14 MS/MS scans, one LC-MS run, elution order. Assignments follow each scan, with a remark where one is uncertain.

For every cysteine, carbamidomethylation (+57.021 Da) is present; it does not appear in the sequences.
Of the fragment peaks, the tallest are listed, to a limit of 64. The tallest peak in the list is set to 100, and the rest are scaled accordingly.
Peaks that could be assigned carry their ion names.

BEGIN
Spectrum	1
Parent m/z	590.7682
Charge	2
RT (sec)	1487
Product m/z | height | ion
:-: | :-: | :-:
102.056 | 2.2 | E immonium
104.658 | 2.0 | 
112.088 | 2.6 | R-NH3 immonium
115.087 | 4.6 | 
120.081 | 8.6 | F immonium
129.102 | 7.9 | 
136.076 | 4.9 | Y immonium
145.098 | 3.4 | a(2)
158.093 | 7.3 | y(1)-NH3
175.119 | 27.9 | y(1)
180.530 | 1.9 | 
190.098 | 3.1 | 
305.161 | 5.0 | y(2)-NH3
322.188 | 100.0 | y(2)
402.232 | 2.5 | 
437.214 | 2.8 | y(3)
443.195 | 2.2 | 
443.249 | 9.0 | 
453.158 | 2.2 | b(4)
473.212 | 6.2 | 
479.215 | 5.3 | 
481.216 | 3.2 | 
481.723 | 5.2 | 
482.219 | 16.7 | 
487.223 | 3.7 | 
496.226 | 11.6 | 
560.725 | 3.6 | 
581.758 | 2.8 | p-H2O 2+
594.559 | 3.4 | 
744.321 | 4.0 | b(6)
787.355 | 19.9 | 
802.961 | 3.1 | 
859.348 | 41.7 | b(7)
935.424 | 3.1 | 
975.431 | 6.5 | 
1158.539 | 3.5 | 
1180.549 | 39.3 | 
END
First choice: ATEEYKDFR, carrying a sodium ion in place of a proton (+21.982 Da) at an undetermined site 90%

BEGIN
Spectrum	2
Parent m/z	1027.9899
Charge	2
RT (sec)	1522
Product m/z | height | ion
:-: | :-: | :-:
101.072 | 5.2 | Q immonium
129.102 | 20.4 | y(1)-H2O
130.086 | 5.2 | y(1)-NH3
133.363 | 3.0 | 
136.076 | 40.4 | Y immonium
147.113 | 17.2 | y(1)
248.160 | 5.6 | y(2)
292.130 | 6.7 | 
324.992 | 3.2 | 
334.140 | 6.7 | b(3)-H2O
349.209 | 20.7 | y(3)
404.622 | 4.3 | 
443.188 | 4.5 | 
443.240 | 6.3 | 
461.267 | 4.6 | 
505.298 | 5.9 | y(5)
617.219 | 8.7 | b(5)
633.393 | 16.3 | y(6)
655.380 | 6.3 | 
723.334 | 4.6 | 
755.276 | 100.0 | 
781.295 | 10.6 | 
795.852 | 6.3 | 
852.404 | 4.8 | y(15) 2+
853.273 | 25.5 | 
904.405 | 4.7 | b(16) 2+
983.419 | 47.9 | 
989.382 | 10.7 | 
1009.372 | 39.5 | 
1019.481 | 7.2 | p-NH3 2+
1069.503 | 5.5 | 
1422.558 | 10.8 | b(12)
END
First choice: TSYQDKNTFAEDKGVTTK + a sodium ion in place of a proton (+21.982 Da) (site open) 40%; anything else 60%

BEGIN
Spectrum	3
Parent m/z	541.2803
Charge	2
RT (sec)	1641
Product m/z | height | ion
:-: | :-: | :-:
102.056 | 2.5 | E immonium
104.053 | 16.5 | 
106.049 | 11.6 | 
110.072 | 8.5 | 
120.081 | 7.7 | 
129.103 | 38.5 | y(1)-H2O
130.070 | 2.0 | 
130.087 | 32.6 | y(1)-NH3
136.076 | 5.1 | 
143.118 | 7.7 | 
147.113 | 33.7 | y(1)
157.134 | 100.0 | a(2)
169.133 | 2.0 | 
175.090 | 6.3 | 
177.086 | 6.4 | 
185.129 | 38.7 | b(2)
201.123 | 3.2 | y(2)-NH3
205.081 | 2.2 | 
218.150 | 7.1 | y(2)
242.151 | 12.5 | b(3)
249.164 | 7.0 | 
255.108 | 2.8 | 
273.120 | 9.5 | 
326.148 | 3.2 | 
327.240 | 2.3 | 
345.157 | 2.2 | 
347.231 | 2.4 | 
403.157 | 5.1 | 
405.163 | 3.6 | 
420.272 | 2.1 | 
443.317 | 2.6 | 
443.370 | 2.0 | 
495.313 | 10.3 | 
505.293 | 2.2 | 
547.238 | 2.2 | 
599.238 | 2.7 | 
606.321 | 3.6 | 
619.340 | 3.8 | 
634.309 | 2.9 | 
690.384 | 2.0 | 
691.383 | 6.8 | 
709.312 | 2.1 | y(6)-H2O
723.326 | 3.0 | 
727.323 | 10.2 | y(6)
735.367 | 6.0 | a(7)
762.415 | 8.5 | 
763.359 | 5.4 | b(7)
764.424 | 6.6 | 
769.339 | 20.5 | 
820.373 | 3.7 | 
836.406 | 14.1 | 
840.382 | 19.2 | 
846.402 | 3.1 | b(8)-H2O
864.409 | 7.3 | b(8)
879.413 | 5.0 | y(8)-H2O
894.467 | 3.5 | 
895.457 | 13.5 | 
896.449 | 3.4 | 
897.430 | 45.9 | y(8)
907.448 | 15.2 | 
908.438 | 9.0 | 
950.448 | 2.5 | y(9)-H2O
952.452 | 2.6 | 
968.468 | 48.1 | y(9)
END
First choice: LAGIQEETAK with a sodium ion in place of a proton (+21.982 Da); the site is not settled 90%

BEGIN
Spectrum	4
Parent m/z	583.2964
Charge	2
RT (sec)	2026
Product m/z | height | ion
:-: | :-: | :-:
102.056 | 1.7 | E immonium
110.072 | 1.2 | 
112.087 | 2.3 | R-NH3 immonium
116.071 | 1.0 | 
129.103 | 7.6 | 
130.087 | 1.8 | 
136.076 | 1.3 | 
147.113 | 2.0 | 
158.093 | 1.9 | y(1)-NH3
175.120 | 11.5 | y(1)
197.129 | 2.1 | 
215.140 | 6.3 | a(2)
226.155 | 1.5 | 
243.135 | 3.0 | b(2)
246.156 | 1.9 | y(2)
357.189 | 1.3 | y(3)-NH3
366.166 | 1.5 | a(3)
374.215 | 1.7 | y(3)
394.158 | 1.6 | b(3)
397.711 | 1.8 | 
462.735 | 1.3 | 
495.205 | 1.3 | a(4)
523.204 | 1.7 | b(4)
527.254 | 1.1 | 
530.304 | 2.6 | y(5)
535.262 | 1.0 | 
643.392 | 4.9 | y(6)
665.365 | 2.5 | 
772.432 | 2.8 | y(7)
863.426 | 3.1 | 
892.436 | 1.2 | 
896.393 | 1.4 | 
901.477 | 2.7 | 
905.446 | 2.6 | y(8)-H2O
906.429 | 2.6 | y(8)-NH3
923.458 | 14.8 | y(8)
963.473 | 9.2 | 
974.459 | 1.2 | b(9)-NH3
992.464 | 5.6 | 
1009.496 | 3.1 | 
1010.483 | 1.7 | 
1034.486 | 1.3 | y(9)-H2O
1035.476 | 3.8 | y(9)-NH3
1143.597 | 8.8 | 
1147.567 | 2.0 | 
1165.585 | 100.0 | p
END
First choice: IEEELGVQAR plus a sodium ion in place of a proton (+21.982 Da), site not determined 90%

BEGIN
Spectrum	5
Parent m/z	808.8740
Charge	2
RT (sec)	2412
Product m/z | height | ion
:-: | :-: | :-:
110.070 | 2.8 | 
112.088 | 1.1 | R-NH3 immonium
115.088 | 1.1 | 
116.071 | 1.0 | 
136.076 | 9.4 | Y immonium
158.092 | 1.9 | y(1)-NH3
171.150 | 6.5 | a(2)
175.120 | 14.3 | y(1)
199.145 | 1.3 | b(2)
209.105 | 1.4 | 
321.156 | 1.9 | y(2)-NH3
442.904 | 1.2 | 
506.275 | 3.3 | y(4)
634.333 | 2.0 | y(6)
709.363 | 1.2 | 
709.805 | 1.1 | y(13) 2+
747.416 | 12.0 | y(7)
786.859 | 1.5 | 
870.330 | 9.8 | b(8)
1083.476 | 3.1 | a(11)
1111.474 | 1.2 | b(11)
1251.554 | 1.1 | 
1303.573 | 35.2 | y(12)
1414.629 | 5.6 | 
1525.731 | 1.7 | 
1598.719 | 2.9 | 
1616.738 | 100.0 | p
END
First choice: VVDTCTGDLGAPAYR, carrying a sodium ion in place of a proton (+21.982 Da) at an undetermined site 40%; anything else 60%

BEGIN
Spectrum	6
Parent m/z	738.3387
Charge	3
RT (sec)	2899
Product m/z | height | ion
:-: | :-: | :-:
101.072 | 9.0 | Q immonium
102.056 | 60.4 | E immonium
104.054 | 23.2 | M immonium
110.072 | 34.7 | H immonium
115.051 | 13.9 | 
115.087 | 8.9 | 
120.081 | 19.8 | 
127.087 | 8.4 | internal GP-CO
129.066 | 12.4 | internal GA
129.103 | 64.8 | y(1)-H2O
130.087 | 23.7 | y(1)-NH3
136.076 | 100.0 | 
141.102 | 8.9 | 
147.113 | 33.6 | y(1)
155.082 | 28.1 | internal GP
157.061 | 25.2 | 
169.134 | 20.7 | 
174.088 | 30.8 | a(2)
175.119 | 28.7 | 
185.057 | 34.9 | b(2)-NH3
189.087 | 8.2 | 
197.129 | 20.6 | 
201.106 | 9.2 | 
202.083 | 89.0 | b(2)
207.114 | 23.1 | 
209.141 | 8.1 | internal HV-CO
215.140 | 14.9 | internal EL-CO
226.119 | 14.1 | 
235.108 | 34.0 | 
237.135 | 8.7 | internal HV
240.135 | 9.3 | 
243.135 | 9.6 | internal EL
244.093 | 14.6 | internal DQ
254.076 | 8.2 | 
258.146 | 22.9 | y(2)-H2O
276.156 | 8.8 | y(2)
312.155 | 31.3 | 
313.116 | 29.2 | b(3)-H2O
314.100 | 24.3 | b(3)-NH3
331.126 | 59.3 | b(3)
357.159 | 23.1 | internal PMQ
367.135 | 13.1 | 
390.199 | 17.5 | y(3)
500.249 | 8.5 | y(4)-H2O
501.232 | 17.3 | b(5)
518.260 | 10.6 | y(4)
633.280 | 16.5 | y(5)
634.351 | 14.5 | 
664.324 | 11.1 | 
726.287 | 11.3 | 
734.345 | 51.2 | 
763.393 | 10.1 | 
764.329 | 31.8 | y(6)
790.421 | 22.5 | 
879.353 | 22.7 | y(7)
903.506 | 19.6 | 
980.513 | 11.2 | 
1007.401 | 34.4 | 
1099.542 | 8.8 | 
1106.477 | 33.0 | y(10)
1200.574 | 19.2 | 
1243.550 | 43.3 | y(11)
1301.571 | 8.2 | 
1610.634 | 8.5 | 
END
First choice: NSELGPMQLHVGAN(deam)MDQNEK 99%
Monoisotopic mass: 2211.9889 Da
Bonds covered: 12 of 19
Order taken from the database: N1-S2, L4-G5, P6-L9, V11-A13

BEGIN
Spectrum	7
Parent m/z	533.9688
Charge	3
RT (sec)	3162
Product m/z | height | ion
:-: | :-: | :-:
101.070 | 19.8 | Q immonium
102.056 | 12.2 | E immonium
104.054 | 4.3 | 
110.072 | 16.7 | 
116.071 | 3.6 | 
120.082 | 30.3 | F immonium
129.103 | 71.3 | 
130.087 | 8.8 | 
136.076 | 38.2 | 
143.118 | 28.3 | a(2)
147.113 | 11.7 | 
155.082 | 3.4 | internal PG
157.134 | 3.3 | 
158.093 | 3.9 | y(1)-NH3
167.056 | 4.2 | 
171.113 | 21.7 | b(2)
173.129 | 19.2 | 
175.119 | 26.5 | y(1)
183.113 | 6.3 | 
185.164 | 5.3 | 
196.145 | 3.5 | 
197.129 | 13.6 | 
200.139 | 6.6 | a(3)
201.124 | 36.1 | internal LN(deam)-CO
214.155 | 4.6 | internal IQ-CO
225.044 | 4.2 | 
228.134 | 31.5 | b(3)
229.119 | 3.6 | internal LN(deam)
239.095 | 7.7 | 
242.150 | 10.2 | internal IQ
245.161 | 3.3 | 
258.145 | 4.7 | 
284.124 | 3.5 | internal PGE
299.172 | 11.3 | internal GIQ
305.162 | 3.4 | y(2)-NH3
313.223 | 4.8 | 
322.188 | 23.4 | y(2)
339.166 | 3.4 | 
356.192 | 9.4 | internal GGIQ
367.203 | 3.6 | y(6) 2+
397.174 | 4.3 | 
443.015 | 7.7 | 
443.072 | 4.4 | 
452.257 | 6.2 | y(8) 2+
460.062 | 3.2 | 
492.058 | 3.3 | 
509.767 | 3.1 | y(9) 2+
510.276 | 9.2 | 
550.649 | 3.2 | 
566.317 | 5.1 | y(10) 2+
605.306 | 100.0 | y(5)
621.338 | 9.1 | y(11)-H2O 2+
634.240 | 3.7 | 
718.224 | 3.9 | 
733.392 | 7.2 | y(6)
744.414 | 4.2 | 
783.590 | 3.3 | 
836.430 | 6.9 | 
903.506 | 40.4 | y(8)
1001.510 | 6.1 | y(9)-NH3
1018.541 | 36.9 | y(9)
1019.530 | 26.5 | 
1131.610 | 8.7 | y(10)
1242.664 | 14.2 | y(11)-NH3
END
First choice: IGGIQLN(deam)GLKPGEFR 90%
Monoisotopic mass: 1598.8780 Da
Bonds covered: 9 of 14
Order taken from the database: I1-G2, I4-Q5, G8-L9, P11-E13

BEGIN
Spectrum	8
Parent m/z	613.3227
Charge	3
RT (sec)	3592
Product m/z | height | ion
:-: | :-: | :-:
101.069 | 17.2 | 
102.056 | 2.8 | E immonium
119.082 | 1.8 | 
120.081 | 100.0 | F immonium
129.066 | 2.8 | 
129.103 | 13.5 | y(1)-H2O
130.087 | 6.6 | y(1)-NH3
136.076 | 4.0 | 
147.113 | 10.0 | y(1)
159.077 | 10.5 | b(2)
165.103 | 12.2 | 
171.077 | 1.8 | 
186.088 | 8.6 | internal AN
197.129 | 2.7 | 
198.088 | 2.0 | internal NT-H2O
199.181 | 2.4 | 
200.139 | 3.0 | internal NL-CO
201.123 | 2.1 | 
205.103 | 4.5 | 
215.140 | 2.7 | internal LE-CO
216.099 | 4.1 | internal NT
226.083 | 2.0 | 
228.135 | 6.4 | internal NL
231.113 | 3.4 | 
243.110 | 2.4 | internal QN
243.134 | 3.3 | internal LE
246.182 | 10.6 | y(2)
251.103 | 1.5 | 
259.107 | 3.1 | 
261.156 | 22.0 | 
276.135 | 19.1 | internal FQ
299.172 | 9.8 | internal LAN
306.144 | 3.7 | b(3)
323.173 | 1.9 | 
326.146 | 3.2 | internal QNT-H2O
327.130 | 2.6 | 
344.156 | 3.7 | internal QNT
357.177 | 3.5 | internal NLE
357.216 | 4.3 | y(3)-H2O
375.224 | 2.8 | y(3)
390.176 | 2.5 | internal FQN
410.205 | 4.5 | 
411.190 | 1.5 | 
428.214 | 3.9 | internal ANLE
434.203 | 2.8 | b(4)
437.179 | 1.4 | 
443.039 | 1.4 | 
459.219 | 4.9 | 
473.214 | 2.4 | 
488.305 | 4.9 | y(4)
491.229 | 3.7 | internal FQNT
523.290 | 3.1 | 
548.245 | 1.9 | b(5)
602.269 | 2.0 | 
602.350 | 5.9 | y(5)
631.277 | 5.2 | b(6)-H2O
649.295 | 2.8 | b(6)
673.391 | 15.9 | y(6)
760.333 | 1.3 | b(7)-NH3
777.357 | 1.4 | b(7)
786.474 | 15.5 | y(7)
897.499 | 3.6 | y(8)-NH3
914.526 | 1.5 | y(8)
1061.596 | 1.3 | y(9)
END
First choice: SAFQNTQFQLANLEVK 99%
Monoisotopic mass: 1836.9370 Da
Bonds covered: 14 of 15
Peptide ends: one end was not made by the enzyme
Order taken from the database: S1-A2

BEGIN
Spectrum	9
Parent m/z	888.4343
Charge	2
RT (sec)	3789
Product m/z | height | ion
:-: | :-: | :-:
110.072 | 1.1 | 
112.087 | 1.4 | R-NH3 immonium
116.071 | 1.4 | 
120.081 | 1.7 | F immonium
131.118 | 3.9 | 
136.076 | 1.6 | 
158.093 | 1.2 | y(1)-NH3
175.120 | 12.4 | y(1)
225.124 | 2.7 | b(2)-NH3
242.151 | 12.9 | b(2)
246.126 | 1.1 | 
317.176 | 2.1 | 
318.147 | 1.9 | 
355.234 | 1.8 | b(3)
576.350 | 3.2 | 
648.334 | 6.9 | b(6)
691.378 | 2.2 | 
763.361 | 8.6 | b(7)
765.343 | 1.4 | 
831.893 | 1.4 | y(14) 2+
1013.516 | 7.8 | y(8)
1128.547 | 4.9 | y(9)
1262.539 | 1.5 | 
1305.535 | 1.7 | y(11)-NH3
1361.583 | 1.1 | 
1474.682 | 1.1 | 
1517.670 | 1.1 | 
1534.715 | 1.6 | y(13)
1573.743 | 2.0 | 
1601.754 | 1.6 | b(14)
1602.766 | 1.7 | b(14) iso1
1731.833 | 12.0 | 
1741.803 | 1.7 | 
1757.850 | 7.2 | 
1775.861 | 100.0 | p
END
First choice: IQIVGDDFFVTNTER with a sodium ion in place of a proton (+21.982 Da); the site is not settled 40%; anything else 60%

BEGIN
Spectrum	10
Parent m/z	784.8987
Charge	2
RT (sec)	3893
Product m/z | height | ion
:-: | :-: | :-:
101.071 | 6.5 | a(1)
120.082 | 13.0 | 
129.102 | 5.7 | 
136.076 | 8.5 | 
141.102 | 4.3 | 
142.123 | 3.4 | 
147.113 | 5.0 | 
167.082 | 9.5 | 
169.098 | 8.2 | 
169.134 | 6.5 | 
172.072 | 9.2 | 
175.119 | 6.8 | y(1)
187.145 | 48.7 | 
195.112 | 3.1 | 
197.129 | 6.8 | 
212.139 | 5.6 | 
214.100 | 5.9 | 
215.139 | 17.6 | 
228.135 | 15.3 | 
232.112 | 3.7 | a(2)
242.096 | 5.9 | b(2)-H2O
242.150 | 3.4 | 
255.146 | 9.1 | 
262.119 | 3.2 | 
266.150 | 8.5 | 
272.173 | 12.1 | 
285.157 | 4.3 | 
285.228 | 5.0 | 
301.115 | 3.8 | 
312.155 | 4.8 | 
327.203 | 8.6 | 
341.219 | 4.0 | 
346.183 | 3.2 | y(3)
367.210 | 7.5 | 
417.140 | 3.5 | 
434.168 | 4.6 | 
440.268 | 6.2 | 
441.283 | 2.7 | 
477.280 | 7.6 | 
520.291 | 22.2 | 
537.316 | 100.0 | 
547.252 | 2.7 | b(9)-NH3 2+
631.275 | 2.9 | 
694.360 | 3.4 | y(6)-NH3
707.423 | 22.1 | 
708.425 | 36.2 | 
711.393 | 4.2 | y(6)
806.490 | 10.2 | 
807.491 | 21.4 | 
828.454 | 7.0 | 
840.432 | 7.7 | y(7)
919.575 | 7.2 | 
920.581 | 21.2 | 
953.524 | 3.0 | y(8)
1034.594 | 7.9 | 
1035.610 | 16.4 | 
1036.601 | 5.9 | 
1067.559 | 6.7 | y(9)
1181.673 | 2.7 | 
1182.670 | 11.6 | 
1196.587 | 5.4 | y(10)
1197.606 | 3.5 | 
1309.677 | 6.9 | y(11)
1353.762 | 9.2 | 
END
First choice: QMLENLEH(ox)VLNGR 40%; anything else 60%

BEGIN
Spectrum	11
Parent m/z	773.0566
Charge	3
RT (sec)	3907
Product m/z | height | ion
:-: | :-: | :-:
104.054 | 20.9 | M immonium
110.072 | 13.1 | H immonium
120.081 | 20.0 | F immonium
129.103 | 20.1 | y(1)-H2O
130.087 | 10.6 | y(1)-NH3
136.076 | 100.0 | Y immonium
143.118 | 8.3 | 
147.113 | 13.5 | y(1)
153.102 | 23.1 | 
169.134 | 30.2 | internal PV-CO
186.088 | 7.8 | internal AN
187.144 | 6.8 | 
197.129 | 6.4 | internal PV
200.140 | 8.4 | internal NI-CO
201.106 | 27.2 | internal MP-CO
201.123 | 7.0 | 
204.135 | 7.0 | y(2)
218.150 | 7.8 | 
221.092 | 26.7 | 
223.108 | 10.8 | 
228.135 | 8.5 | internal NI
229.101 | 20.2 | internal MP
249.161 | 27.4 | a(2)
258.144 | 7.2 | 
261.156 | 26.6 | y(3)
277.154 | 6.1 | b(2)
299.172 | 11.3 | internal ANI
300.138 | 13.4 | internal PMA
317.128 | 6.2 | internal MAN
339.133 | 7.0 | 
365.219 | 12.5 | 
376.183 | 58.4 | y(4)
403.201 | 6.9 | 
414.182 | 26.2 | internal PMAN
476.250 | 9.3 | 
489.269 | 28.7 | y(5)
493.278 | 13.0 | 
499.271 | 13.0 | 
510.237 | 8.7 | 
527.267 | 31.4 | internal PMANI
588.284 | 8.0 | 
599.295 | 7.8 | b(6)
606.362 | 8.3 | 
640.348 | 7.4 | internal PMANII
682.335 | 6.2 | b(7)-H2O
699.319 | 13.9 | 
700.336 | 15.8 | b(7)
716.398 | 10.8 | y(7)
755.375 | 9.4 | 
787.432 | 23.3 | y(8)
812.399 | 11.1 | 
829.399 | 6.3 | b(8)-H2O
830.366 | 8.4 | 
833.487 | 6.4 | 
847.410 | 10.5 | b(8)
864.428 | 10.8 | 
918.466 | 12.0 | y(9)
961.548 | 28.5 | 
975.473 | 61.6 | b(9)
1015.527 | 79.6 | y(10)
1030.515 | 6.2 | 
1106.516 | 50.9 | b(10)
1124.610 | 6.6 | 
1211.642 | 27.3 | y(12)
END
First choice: YLGGAHTFQMPVPMANIIN(deam)GGK 99%
Monoisotopic mass: 2316.1395 Da
Bonds covered: 15 of 21
Order taken from the database: Y1-L2, G3-H6, P11-V12, N16-I17

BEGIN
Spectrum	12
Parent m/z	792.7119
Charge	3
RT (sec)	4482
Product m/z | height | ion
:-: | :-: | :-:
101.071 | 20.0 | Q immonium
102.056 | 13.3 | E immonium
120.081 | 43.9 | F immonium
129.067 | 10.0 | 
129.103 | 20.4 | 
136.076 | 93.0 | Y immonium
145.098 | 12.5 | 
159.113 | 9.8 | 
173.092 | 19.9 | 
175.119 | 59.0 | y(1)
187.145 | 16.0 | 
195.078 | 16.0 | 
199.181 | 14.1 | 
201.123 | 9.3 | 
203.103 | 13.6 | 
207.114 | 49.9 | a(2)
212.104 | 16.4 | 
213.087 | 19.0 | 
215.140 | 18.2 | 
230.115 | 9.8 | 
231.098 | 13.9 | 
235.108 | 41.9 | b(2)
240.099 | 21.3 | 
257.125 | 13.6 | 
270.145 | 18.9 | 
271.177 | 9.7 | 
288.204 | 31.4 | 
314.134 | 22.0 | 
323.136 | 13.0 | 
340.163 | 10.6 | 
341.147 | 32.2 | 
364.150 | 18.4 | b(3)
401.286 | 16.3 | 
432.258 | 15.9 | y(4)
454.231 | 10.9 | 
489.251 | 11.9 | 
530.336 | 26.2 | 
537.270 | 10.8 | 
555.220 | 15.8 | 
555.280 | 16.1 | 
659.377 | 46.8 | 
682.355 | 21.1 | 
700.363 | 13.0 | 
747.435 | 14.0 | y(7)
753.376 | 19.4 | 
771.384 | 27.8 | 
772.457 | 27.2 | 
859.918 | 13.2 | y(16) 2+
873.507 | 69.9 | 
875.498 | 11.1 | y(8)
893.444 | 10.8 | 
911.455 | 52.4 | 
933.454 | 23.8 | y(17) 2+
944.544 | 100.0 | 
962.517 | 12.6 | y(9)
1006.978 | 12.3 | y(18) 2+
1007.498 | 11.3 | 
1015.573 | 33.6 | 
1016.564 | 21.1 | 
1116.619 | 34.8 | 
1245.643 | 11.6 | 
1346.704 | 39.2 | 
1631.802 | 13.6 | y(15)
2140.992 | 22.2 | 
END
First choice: YAEFFSFGTNDLSQTTLGLSR and a sodium ion in place of a proton (+21.982 Da), position not fixed by the fragments 90%

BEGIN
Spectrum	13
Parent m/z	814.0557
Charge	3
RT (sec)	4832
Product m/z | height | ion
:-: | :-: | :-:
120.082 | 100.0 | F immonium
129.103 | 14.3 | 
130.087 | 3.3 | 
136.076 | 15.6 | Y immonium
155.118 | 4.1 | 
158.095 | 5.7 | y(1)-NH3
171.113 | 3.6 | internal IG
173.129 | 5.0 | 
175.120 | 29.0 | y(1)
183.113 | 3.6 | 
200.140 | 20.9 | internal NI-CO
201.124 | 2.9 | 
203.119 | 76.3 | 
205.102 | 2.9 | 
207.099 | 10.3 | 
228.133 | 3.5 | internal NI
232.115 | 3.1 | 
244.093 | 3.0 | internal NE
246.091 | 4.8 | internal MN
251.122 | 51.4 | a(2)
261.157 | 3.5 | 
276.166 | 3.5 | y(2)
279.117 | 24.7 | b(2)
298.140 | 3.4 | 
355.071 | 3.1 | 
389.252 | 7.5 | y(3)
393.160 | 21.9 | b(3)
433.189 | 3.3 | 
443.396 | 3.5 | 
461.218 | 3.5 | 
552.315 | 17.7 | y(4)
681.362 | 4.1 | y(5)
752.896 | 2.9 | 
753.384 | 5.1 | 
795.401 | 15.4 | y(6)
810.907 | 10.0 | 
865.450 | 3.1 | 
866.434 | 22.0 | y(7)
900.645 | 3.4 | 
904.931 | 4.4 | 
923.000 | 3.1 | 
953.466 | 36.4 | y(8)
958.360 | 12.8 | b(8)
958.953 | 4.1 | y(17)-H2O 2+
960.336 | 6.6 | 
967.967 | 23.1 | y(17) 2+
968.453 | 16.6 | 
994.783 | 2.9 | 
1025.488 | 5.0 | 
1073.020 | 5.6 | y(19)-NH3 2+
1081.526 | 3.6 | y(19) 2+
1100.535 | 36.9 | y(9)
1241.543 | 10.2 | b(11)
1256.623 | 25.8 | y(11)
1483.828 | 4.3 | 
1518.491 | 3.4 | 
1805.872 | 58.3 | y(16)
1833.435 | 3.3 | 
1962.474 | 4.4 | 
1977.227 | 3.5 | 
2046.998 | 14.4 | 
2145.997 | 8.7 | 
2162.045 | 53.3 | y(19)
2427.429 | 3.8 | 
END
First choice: FMNIEGEDLIGVFSANEYLTR plus a sodium ion in place of a proton (+21.982 Da), site not determined 90%

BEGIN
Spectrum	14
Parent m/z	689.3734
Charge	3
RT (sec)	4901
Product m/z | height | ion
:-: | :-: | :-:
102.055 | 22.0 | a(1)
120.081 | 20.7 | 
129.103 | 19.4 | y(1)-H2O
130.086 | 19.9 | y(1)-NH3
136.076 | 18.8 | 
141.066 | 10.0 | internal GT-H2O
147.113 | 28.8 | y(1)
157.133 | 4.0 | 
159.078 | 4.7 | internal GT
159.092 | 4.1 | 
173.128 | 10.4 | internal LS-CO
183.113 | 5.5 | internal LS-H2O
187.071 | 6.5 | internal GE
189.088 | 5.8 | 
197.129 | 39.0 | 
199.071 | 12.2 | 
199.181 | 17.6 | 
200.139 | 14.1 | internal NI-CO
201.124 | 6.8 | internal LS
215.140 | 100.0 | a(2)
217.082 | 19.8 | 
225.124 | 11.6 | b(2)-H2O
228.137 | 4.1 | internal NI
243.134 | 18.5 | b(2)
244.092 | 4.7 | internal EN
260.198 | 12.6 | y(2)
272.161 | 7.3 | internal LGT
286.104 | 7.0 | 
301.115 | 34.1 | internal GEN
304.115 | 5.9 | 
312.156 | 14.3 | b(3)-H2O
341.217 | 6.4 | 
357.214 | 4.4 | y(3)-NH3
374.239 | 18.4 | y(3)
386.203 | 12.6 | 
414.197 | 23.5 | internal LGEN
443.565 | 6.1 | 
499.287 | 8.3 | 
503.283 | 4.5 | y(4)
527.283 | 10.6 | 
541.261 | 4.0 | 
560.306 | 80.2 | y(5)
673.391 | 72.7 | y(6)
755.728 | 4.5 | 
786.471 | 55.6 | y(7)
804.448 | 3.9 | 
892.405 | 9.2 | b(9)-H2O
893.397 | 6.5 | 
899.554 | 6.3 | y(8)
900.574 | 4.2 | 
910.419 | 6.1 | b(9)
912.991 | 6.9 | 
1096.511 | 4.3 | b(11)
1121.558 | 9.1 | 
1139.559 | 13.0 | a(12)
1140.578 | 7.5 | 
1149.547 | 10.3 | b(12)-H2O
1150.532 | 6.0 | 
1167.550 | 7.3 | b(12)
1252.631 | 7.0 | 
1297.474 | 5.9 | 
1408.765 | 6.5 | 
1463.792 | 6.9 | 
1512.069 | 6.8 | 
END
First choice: ELSESLGTAVSAILLGENIK, carrying a sodium ion in place of a proton (+21.982 Da) at an undetermined site 90%

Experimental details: Sample details: material: cell pellet. enzyme=trypsin. The instrument in this experiment was Q Exactive.